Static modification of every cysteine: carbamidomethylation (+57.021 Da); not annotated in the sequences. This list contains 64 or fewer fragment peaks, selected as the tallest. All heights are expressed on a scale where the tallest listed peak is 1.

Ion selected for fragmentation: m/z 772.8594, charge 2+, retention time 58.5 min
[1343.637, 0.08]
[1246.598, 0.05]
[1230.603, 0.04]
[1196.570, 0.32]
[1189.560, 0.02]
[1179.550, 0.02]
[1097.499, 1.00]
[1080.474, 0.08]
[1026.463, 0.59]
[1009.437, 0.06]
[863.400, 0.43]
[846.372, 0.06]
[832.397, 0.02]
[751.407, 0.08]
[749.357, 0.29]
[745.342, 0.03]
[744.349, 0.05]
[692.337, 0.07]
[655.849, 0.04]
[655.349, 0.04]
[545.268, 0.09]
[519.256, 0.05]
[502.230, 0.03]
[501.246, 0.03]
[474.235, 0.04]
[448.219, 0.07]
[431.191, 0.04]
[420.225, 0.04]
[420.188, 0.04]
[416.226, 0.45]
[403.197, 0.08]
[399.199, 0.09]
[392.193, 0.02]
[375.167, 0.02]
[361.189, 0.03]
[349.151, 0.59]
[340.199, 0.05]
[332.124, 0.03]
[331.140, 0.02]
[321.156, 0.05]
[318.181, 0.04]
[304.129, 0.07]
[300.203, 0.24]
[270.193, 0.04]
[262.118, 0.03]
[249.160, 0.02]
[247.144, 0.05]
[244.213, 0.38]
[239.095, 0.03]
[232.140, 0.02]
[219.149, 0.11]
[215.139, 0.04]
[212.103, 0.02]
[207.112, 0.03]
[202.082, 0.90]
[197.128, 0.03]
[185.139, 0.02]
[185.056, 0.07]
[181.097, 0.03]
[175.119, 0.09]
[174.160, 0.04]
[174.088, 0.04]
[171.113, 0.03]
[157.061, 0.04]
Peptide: SNFVAYNGFEPSGR - near certain
Modified residues: none
Elemental formula: C69H97N19O22
Calculated monoisotopic mass: 1543.7056 Da
Protein's organism: Entamoeba histolytica
Observed mass: 1543.704 Da
Stretches of unproven order: S1-N2, P11-S12
Annotation: 175.119 (y1 +R); 232.140 (y2 +G); 416.226 (y4 +PS); 545.268 (y5 +E); 692.337 (y6 +F); 749.357 (y7 +G); 863.400 (y8 +N); 1026.463 (y9 +Y); 1097.499 (y10 +A); 1196.570 (y11 +V); 1343.637 (y12 +F); 202.082 (b2 +SN); 349.151 (b3 +F); 448.219 (b4 +V); 519.256 (b5 +A); 399.199 (y4-NH3); 846.372 (y8-NH3); 1009.437 (y9-NH3); 1080.474 (y10-NH3); 1179.550 (y11-NH3); 185.056 (b2-NH3); 331.140 (b3-H2O); 332.124 (b3-NH3); 431.191 (b4-NH3); 501.246 (b5-H2O); 502.230 (b5-NH3); 174.088 (a2); 321.156 (a3); 420.225 (a4); 171.113 (internal VA); 219.149 (internal FV-CO); 247.144 (internal FV); 262.118 (internal NF); 318.181 (internal FVA); 361.189 (internal NFV)

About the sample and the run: The sample originates from Entamoeba histolytica HM-1:IMSS. Recorded for this sample: strain: HM-1:IMSS; material: trophozoites; genotype: empty vector (pEhEx-HA mock); treatment: DSP crosslinking; medium: BIS medium; extract: anti-HA co-immunoprecipitation eluate. The proteins had been digested by trypsin. Spectrometer: Orbitrap Fusion Lumos.